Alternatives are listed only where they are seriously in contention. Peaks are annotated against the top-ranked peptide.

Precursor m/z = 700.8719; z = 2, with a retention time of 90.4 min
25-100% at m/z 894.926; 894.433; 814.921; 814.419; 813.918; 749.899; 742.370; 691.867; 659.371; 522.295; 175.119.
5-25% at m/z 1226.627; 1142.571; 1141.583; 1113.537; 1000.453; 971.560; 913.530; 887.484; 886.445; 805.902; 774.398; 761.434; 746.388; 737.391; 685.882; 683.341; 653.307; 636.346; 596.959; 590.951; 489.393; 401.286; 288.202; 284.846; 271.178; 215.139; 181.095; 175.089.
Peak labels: y1 at 175.119, y2 at 288.202, y3 at 401.286, y5 at 659.371, y6 at 774.398, y7 at 887.484, y8^2 at 522.295, y10^2 at 636.346, b6 at 742.370, b8 at 1000.453, b9 at 1113.537, b10 at 1226.627, y2-NH3 at 271.178, y9-NH3 at 1141.583, a2 at 215.139, parent-H2O^2 at 691.867
Best hit: EIDRIDEEILR
Probability correct: 0.99
Mods: none | Calculated mass: 1399.7307 Da | Precursor mass error: -1.0 ppm | Backbone bonds with an ion: 8 of 10 | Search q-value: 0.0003 | Protein: Bifunctional chorismate mutase/prephenate dehydratase (pheA, O67085) | Protein's organism: Aquifex aeolicus | Measured neutral mass: 1399.729 Da

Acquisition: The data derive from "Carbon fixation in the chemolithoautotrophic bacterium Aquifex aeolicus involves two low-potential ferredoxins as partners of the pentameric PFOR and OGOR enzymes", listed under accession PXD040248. In terms of species, the sample is from Aquifex aeolicus. Shotgun proteomic profiling of the chemolithoautotrophic hyperthermophile Aquifex aeolicus grown on hydrogen, thiosulfate and CO2, to check which carbon fixation enzymes (reverse TCA cycle, putative Wood-Ljungdahl-like pathway) are produced. These two runs are duplicate total-protein extracts prepared with the S-Trap method; there is no experimental contrast. Conditions of this sample: strain: VF5; material: cells; medium: SME mineral medium with H2/CO2 and thiosulfate; time: late exponential phase; extract: soluble fraction. The proteins underwent trypsin digestion. Acquired on Q Exactive with HCD.